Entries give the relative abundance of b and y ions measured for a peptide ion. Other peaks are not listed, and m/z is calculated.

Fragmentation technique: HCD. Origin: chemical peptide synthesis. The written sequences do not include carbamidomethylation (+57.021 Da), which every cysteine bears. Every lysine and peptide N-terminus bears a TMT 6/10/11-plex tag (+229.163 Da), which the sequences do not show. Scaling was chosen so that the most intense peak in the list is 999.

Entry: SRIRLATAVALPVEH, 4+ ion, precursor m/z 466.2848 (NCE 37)
Ion at 156.077, int. 999 = y1
Ion at 241.124, int. 240 = y4 2+
Ion at 285.119, int. 330 = y2
Ion at 297.666, int. 10 = y5 2+
Ion at 309.541, int. 20 = b6 3+
Ion at 343.224, int. 70 = b7 3+
Ion at 366.903, int. 150 = b8 3+
Ion at 371.748, int. 20 = b4 2+
Ion at 384.188, int. 140 = y3
Ion at 399.926, int. 200 = b9 3+
Ion at 423.605, int. 210 = b10 3+
Ion at 461.300, int. 30 = b11 3+
Ion at 463.809, int. 10 = b6 2+
Ion at 473.303, int. 20 = b2
Ion at 481.241, int. 509 = y4
Ion at 514.332, int. 200 = b7 2+
Ion at 549.851, int. 699 = b8 2+
Ion at 586.387, int. 100 = b3
Ion at 594.325, int. 40 = y5
Ion at 599.385, int. 719 = b9 2+
Ion at 634.904, int. 869 = b10 2+
Ion at 665.362, int. 40 = y6
Ion at 691.446, int. 270 = b11 2+
Ion at 739.972, int. 20 = b12 2+

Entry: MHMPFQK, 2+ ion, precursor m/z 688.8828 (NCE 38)
Ion at 361.211, int. 519 = b1
Ion at 374.731, int. 30 = y4 2+
Ion at 376.276, int. 340 = y1
Ion at 498.270, int. 729 = b2
Ion at 504.334, int. 200 = y2
Ion at 629.310, int. 390 = b3
Ion at 651.403, int. 100 = y3
Ion at 726.363, int. 30 = b4
Ion at 748.456, int. 999 = y4
Ion at 873.431, int. 30 = b5
Ion at 879.496, int. 200 = y5
Ion at 1001.490, int. 30 = b6
Ion at 1016.555, int. 90 = y6

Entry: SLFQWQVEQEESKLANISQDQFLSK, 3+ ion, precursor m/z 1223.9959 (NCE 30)
Ion at 317.202, int. 250 = b1
Ion at 376.276, int. 500 = y1
Ion at 430.286, int. 250 = b2
Ion at 463.308, int. 500 = y2
Ion at 576.392, int. 250 = y3
Ion at 577.355, int. 375 = b3
Ion at 705.413, int. 500 = b4
Ion at 723.460, int. 250 = y4
Ion at 851.519, int. 749 = y5
Ion at 891.493, int. 375 = b5
Ion at 966.546, int. 250 = y6
Ion at 975.575, int. 125 = y13 2+
Ion at 1019.091, int. 624 = y14 2+
Ion at 1039.552, int. 624 = b13 2+
Ion at 1083.612, int. 250 = y15 2+
Ion at 1094.604, int. 250 = y7
Ion at 1096.094, int. 500 = b14 2+
Ion at 1118.620, int. 375 = b7
Ion at 1131.612, int. 874 = b15 2+
Ion at 1148.133, int. 125 = y16 2+
Ion at 1181.636, int. 874 = y8
Ion at 1188.634, int. 999 = b16 2+
Ion at 1212.163, int. 250 = y17 2+
Ion at 1245.176, int. 874 = b17 2+
Ion at 1247.662, int. 250 = b8
Ion at 1276.684, int. 500 = y18 2+
Ion at 1288.692, int. 125 = b18 2+
Ion at 1294.720, int. 125 = y9
Ion at 1326.218, int. 250 = y19 2+
Ion at 1352.721, int. 125 = b19 2+
Ion at 1390.248, int. 250 = y20 2+
Ion at 1408.763, int. 375 = y10
Ion at 1410.234, int. 624 = b20 2+
Ion at 1474.264, int. 125 = b21 2+
Ion at 1479.800, int. 250 = y11
Ion at 1547.317, int. 125 = y22 2+
Ion at 1547.798, int. 250 = b22 2+
Ion at 1604.340, int. 250 = b23 2+
Ion at 1620.851, int. 250 = y23 2+

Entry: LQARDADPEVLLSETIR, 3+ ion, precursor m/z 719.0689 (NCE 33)
Ion at 175.119, int. 60 = y1
Ion at 343.254, int. 20 = b1
Ion at 349.729, int. 20 = b4 2+
Ion at 389.251, int. 30 = y3
Ion at 407.243, int. 80 = b5 2+
Ion at 442.761, int. 20 = b6 2+
Ion at 471.313, int. 30 = b2
Ion at 500.275, int. 999 = b7 2+
Ion at 542.350, int. 20 = b3
Ion at 605.325, int. 40 = y5
Ion at 613.322, int. 70 = b9 2+
Ion at 662.857, int. 60 = b10 2+
Ion at 719.399, int. 390 = b11 2+
Ion at 775.941, int. 20 = b12 2+
Ion at 819.457, int. 10 = b13 2+
Ion at 831.493, int. 50 = y7
Ion at 930.562, int. 50 = y8
Ion at 999.542, int. 90 = b7
Ion at 1059.604, int. 10 = y9
Ion at 1156.657, int. 490 = y10
Ion at 1225.637, int. 10 = b9

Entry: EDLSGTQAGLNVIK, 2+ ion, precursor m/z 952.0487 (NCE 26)
Ion at 359.213, int. 230 = b1
Ion at 376.276, int. 999 = y1
Ion at 474.240, int. 799 = b2
Ion at 489.360, int. 450 = y2
Ion at 587.324, int. 310 = b3
Ion at 588.428, int. 160 = y3
Ion at 674.356, int. 260 = b4
Ion at 702.471, int. 260 = y4
Ion at 731.377, int. 100 = b5
Ion at 815.555, int. 70 = y5
Ion at 832.425, int. 170 = b6
Ion at 872.577, int. 330 = y6
Ion at 960.484, int. 180 = b7
Ion at 1031.521, int. 220 = b8
Ion at 1071.672, int. 100 = y8
Ion at 1088.542, int. 80 = b9
Ion at 1172.720, int. 60 = y9
Ion at 1201.626, int. 120 = b10
Ion at 1229.741, int. 120 = y10
Ion at 1315.669, int. 100 = b11
Ion at 1316.774, int. 150 = y11
Ion at 1414.738, int. 150 = b12
Ion at 1429.858, int. 210 = y12
Ion at 1527.822, int. 220 = b13
Ion at 1544.885, int. 70 = y13

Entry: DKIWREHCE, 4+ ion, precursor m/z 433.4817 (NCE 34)
Ion at 148.060, int. 110 = y1
Ion at 308.091, int. 120 = y2
Ion at 345.197, int. 110 = b1
Ion at 351.731, int. 100 = b2 2+
Ion at 386.578, int. 150 = b5 3+
Ion at 408.273, int. 110 = b3 2+
Ion at 429.592, int. 340 = b6 3+
Ion at 475.279, int. 999 = b7 3+
Ion at 501.313, int. 40 = b4 2+
Ion at 528.622, int. 30 = b8 3+
Ion at 643.885, int. 130 = b6 2+
Ion at 712.414, int. 20 = b7 2+

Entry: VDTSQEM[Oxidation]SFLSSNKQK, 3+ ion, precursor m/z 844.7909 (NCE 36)
Ion at 329.239, int. 454 = b1
Ion at 376.276, int. 690 = y1
Ion at 431.300, int. 145 = y3 2+
Ion at 444.266, int. 999 = b2
Ion at 488.321, int. 218 = y4 2+
Ion at 504.334, int. 363 = y2
Ion at 531.837, int. 236 = y5 2+
Ion at 545.313, int. 291 = b3
Ion at 575.353, int. 490 = y6 2+
Ion at 631.895, int. 254 = y7 2+
Ion at 632.345, int. 327 = b4
Ion at 705.429, int. 472 = y8 2+
Ion at 748.945, int. 272 = y9 2+
Ion at 760.404, int. 545 = b5
Ion at 822.463, int. 109 = y10 2+
Ion at 886.984, int. 54 = y11 2+
Ion at 889.446, int. 654 = b6
Ion at 975.635, int. 218 = y4
Ion at 1045.054, int. 109 = y14 2+
Ion at 1062.667, int. 363 = y5
Ion at 1079.049, int. 73 = b15 2+
Ion at 1102.567, int. 127 = y15 2+
Ion at 1123.514, int. 109 = b8
Ion at 1149.699, int. 872 = y6
Ion at 1262.783, int. 309 = y7
Ion at 1270.582, int. 73 = b9
Ion at 1383.666, int. 54 = b10
Ion at 1409.852, int. 91 = y8
Ion at 1496.884, int. 73 = y9

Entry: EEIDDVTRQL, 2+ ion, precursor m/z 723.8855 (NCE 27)
Ion at 260.160, int. 60 = y2
Ion at 359.213, int. 180 = b1
Ion at 488.255, int. 200 = b2
Ion at 594.309, int. 749 = b8 2+
Ion at 601.339, int. 110 = b3
Ion at 616.378, int. 999 = y5
Ion at 658.338, int. 300 = b9 2+
Ion at 716.366, int. 879 = b4
Ion at 731.405, int. 829 = y6
Ion at 831.393, int. 959 = b5
Ion at 846.432, int. 90 = y7
Ion at 959.516, int. 150 = y8
Ion at 1031.509, int. 70 = b7
Ion at 1088.558, int. 170 = y9

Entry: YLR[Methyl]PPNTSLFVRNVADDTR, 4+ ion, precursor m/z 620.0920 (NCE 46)
Ion at 175.119, int. 240 = y1
Ion at 276.167, int. 999 = y2
Ion at 338.721, int. 90 = b3 2+
Ion at 387.247, int. 30 = b4 2+
Ion at 391.194, int. 70 = y3
Ion at 393.234, int. 240 = b1
Ion at 492.795, int. 20 = b6 2+
Ion at 506.221, int. 10 = y4
Ion at 506.318, int. 120 = b2
Ion at 543.319, int. 10 = b7 2+
Ion at 563.333, int. 10 = b12 3+
Ion at 577.258, int. 70 = y5
Ion at 586.835, int. 100 = b8 2+
Ion at 601.347, int. 20 = b13 3+
Ion at 643.377, int. 120 = b9 2+
Ion at 653.349, int. 10 = y11 2+
Ion at 676.326, int. 40 = y6
Ion at 676.434, int. 20 = b3
Ion at 696.391, int. 60 = b16 3+
Ion at 716.911, int. 100 = b10 2+
Ion at 734.734, int. 10 = b17 3+
Ion at 747.389, int. 10 = y13 2+
Ion at 766.445, int. 30 = b11 2+
Ion at 790.369, int. 50 = y7
Ion at 804.410, int. 10 = y14 2+
Ion at 901.463, int. 20 = y16 2+
Ion at 1172.662, int. 30 = b8
Ion at 1285.747, int. 40 = b9

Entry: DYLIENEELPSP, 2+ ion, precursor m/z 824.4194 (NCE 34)
Ion at 116.071, int. 380 = y1
Ion at 203.103, int. 310 = y2
Ion at 300.155, int. 909 = y3
Ion at 345.197, int. 100 = b1
Ion at 413.239, int. 70 = y4
Ion at 508.260, int. 160 = b2
Ion at 621.345, int. 509 = b3
Ion at 734.429, int. 649 = b4
Ion at 863.471, int. 490 = b5
Ion at 977.514, int. 240 = b6
Ion at 1106.557, int. 330 = b7
Ion at 1235.599, int. 999 = b8
Ion at 1348.683, int. 410 = b9